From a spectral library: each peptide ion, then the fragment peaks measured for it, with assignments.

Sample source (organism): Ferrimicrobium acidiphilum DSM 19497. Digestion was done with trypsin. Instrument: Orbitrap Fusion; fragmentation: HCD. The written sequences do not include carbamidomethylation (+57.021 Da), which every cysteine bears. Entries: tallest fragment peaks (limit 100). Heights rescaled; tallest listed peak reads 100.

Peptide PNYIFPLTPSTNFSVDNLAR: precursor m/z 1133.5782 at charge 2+
167.082	1.5
173.388	12.2
173.407	3.6
175.119	1.9 y1
181.312	2.6
181.328	1.3
181.424	3.8
181.440	1.4
181.535	1.1
184.108	1.5 a2
211.144	1.1 PL internal
212.103	16.8 b2
229.127	1.6 y2-NH3
237.119	1.1
264.192	1.1
277.153	1.3 YI internal
278.113	2.1 NY internal
312.190	1.4 PLT internal
347.172	3.7 a3
375.167	39.7 b3
443.230	3.1
444.240	1.1
460.256	8.7 a4
470.237	1.5 b4-H2O
471.225	1.6 b4-NH3
473.283	9.4 y4
488.251	17.7 b4
494.244	2.5
522.236	5.9
570.793	1.2
590.297	4.0
607.325	12.4 a5
618.295	4.5 b5-NH3
635.321	16.2 b5
661.329	1.4
711.354	1.3 y13^2+
711.863	1.5
732.374	2.7 b6
774.411	2.0 y7
807.919	1.5
816.424	2.5 y15^2+
816.931	3.4 y15^2+ iso1
845.454	2.6 b7
889.977	2.1
890.460	4.9
905.425	1.6
921.475	1.4 y8
928.472	1.8
946.500	3.2 b8
1014.483	2.0
1035.524	1.7 y9
1130.533	2.4
1136.579	1.8 y10
1137.563	1.7
1223.597	2.2 y11
1228.601	1.7
1303.634	3.0 y12-NH3
1317.703	2.5
1320.655	49.7 y12
1322.017	2.0
1421.704	11.7 y13
1534.778	5.6 y14
1535.783	7.2 y14 iso1
1588.811	2.0
1613.805	2.9
1614.826	4.3 y15-NH3
1615.805	2.0
1631.837	85.4 y15
1632.842	100.0 y15 iso1
1760.946	1.7
1761.897	2.2 y16-NH3
1778.907	22.1 y16
1779.911	26.3 y16 iso1
1891.994	3.6 y17
1892.992	6.2 y17 iso1
Reliability: very strong

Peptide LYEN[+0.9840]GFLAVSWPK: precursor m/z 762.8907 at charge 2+
136.075	36.6 imm Y
146.178	4.2
173.127	5.6
173.372	6.2
173.380	15.3
173.399	100.0
187.108	6.5 VS internal
201.124	5.6
217.118	7.9
244.166	11.9 y2
249.160	49.4 a2
249.185	6.9
277.155	25.2 b2
293.112	7.0 YE internal
322.138	7.7
325.977	5.7
332.159	8.8
406.195	7.2 b3
416.262	9.4
432.340	7.2
473.277	6.9
517.278	11.2 y4
575.924	6.2
598.150	6.6
616.346	11.9 y5
624.821	7.9 y11^2+
644.377	10.3
660.330	7.5
687.386	23.5 y6
706.354	7.0 y12^2+
766.373	41.5
766.874	54.7
768.402	7.8
800.469	12.6 y7
821.890	20.1
830.897	14.1
880.435	7.6
880.924	8.8
887.477	7.7
916.447	7.6
947.541	8.4 y8
968.921	6.2
1004.557	14.3 y9
1119.587	43.4 y10
1133.573	12.8
1230.618	10.0 y11-H2O
1248.632	69.0 y11
1411.683	6.5 y12
1531.745	8.8
Reliability: very strong

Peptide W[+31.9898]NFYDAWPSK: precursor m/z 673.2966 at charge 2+
120.044	1.8
120.080	4.8 imm F
129.102	1.7 y1-H2O
130.086	1.7 y1-NH3
136.075	5.9 imm Y
146.060	2.6
147.112	6.6 y1
159.091	3.0 imm W
163.086	3.6
164.070	1.4
173.383	1.7
173.401	6.3
174.055	17.2
185.091	2.2 PS internal
191.081	4.7 a1
202.050	9.3
212.066	1.0
216.134	2.0 y2-H2O
234.124	1.6
234.145	9.1 y2
240.573	1.1
262.115	1.0
270.088	3.8
271.070	1.2
272.103	6.5
283.144	2.8
288.098	13.5
298.082	4.2
300.098	8.2
305.123	2.9 a2
313.187	6.8 y3-H2O
316.093	9.8 b2-NH3
317.126	2.5
331.198	100.0 y3
333.119	25.9 b2
350.134	1.3 YDA internal
373.148	1.5
400.129	2.4
417.158	1.8
418.141	3.1
426.168	2.7 FYD internal
435.167	6.0
445.151	2.1
452.193	6.3 a3
457.272	1.7
462.180	1.3 b3-H2O
463.162	11.3 b3-NH3
480.188	14.0 b3
497.205	2.5 FYDA internal
499.270	1.5 y4-H2O
507.244	1.8 y8^2+
507.738	1.2
517.278	17.8 y4
530.755	3.5
535.195	2.2
536.213	2.3 YDAW internal
547.238	1.6
561.167	2.2
577.753	1.6
578.188	6.5
581.204	5.5
588.315	16.7 y5
594.220	1.8
598.229	2.8
609.205	1.5
626.229	2.4 b4-NH3
633.264	1.2
649.225	3.6
655.284	2.2
656.281	2.3
664.785	4.4 p-NH3^2+
666.260	1.7
683.285	3.0
685.341	1.7
703.342	43.7 y6
723.245	1.6
741.253	5.0 b5-NH3
758.281	2.2 b5
784.301	1.4
794.267	1.4
797.323	1.3
812.292	4.8 b6-NH3
829.307	3.0
835.309	1.9
848.388	2.1 y7-H2O
852.330	1.5
866.405	56.9 y7
876.388	1.9
882.303	1.5
912.889	1.2
970.383	2.2
998.371	4.0 b7-NH3
1013.473	40.2 y8
1015.397	2.6 b7
1023.458	1.2
1110.491	4.0 y9-NH3
1127.514	14.8 y9
1138.486	8.5
1165.480	1.8
1182.554	2.0
Reliability: strong